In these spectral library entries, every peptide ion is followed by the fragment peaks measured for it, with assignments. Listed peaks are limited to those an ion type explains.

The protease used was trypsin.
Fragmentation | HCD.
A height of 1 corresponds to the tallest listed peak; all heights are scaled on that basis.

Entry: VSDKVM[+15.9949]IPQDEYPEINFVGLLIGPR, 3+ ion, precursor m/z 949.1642
120.08=0.306 <immonium F>
136.08=0.611 <immonium Y>
175.12=0.143 <y1>
199.11=0.165 <int PE-CO>
215.14=0.136 <int EI-CO>
226.12=0.295 <int PQ>
227.10=0.450 <int PE>
243.13=0.095 <int EI>
329.19=0.451 <y3>
340.19=0.126 <int PEI>
341.15=0.510 <int PQD>
390.17=0.095 <int EYP>
442.28=0.132 <y4>
454.23=0.112 <int IPQD>
470.19=0.319 <int PQDE>
555.36=0.113 <y5>
601.30=0.150 <int PEINF>
633.25=0.133 <int PQDEY>
668.45=0.097 <y6>
676.34=0.101 <b6>
725.47=0.853 <y7>
789.42=0.968 <b7>
824.53=0.803 <y8>
971.61=0.589 <y9>
1085.65=0.775 <y10>
1198.73=0.332 <y11>
1258.59=0.120 <b11>
1421.66=0.158 <b12>
1424.83=1.000 <y13>
ID confidence: 99%

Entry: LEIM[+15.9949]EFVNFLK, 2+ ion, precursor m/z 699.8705
120.08=1.000 <immonium F>
129.10=0.371 <y1-H2O>
130.09=0.125 <y1-NH3>
147.11=0.180 <y1>
215.14=0.767 <a2>
243.13=0.926 <b2>
260.20=0.133 <y2>
262.12=0.152 <int NF>
277.09=0.130 <int M[+15.9949]E>
407.27=0.140 <y3>
767.45=0.135 <y6>
896.49=0.446 <y7>
979.53=0.189 <y8-CH4SO>
ID confidence: 99%